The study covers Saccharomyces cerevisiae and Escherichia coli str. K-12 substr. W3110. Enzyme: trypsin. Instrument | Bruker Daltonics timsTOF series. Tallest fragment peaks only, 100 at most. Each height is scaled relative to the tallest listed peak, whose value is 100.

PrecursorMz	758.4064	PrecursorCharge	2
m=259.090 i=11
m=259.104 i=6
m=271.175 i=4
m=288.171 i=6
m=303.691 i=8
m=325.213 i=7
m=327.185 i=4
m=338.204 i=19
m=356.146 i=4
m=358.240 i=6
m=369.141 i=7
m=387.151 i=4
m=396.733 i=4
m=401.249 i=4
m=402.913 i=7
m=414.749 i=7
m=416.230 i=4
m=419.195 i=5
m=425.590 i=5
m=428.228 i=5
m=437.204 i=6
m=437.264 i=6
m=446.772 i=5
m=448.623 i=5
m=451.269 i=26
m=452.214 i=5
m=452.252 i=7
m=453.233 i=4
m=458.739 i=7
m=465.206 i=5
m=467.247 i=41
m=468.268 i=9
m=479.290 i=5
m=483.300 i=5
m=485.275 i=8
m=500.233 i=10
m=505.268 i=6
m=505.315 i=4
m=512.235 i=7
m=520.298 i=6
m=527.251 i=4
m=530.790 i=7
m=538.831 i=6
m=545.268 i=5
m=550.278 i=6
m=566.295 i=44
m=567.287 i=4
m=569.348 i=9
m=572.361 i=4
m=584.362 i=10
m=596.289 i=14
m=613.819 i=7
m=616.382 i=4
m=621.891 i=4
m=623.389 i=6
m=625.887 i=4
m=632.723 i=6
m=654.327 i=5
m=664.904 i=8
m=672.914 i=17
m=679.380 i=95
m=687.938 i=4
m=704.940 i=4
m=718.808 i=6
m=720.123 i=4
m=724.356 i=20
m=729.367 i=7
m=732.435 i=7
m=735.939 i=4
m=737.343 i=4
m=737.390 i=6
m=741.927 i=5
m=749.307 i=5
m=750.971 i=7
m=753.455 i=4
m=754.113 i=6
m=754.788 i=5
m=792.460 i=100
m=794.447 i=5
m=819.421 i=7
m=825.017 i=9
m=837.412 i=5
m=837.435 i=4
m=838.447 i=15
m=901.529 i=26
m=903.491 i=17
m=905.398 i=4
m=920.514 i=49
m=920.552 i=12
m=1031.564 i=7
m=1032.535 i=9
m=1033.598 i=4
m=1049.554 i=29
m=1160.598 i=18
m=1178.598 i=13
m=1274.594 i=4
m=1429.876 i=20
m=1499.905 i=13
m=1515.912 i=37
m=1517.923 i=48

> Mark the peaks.
y_3 +YIR (451.269) | y_4 +D (566.295) | y_5 +I (679.380) | y_6 +L (792.460) | y_6++ (396.733) | y_7 +Q (920.514) | y_8 +E (1049.554) | y_9 +E (1178.598) | b_3 +[Gln->pyro-Glu]-QLI (338.204) | b_4 +E (467.247) | b_5 +E (596.289) | b_6 +Q (724.356) | b_7 +L (837.435) | y_2-NH3 (271.175) | y_7-NH3 (903.491) | y_7-NH3++ (452.252) | y_8-H2O (1031.564) | y_8-NH3 (1032.535) | y_9-H2O (1160.598) | b_7-H2O (819.421) | internal EE (259.090) | internal EEQ-H2O (369.141) | internal EEQ (387.151) | internal IEEQ (500.233) | internal LIDY (505.268)

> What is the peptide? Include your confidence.
[Gln->pyro-Glu]-QLIEEQLIDYIR [high, 99%]

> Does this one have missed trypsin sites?
Missed cleavages: none.

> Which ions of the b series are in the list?
b3, b4, b5, b6 and b7.